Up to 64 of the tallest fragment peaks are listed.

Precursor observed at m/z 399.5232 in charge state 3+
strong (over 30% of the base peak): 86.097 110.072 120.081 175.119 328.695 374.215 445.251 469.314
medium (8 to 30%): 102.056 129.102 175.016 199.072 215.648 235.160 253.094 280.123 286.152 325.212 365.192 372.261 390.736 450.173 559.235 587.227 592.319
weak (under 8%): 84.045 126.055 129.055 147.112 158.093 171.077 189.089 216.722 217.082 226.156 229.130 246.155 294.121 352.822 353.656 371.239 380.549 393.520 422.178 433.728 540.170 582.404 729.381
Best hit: ESNHHFAGAAR, 0.99
Mods: none | Formula: C50H73N19O16 | Calculated monoisotopic mass: 1195.5483 Da | Share of listed intensity explained: 52% | Cleavages seen: 8 of 10 | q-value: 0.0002 | Species: Frankia alni | Residues the ladder does not order: E1-S2, G8-A9
Annotated peaks: immonium F 120.08, y4 374.22, y5 445.25, immonium H 110.07, y1 175.12, b2-H2O 199.07, b5-H2O 587.23, y6 592.32, a1 102.06, b4-H2O 450.17, y7++ 365.19, prec-H2O+++ 393.52, immonium E-H2O 84.05, y7 729.38, y2 246.16, y1-NH3 158.09, b5-H2O++ 294.12, y2-NH3 229.13, b2 217.08, a2 189.09, y8++ 433.73

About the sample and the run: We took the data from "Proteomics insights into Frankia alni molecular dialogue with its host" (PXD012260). Origin (species): Frankia alni ACN14a. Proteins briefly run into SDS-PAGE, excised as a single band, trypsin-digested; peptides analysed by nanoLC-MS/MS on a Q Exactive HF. Recorded for this sample: strain: ACN14a. Peptides were generated by digestion with trypsin.